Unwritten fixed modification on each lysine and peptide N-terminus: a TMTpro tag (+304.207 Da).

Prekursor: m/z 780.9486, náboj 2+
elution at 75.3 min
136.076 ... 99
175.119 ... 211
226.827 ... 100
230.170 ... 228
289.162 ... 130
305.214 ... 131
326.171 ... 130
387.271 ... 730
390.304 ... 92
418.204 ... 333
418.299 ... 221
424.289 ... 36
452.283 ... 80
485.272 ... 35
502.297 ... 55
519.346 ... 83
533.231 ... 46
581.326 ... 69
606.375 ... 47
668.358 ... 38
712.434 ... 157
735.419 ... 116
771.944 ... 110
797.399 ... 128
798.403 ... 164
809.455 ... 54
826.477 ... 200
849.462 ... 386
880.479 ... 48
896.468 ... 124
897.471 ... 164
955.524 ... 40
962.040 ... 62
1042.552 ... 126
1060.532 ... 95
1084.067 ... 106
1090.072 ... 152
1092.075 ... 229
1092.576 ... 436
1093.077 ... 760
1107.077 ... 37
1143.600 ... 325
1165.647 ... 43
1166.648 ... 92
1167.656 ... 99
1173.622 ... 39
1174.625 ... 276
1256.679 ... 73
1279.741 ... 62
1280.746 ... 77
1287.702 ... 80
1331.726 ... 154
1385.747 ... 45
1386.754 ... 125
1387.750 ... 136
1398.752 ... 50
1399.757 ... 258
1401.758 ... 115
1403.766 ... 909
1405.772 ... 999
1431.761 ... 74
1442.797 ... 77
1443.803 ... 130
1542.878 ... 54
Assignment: LTSENPIDLVR
Chance of being right: 0.99
Modifications: only the fixed ones
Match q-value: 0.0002
Observed mass: 1559.883 Da
Fragment ions: y1 175.119; tag ion 305.214; int(PID) 326.171; y3 387.271; a1 390.304; b1 418.299; y4-NH3 485.272; y4 502.297; b2 519.346; b3 606.375; y6 712.434; b4 735.419; parent-H2O²⁺ 771.944; y7-NH3 809.455; y7 826.477; b5 849.462; y8 955.524; y9 1042.552; y10 1143.600; b8 1174.625; b9 1287.702
Probable second peptide in the scan: FESEVYILSKDEGGR (3+), giving y3 289.162; y4 418.204; y5 533.231; b2 581.326; b3 668.358; b4 797.399; b5 896.468; y8 1165.647

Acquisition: Enzyme used for proteolysis: trypsin. Which instrument? Orbitrap Fusion Lumos.